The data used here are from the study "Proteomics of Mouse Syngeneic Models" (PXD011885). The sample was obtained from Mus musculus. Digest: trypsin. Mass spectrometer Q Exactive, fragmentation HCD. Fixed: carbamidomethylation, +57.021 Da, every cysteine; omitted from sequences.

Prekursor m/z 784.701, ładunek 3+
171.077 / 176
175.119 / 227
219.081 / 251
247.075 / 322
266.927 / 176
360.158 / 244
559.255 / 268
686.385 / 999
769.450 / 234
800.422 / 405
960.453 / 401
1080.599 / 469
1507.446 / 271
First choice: SGDWLLMDNVNFCNPSVLDR (90%)
Share of listed intensity explained: 70%; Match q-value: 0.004; Protein match: Midasin (Mdn1, A2ANY6); Species: Mus musculus; Order taken from the database: S1-L5, L6-F12, P15-D19
Ion assignments: 686.385 [y6]; 800.422 [y7]; 960.453 [y8]; 247.075 [int. MD]; 559.255 [b5]; 219.081 [int. MD-CO]; 360.158 [int. LMD]; 175.119 [y1]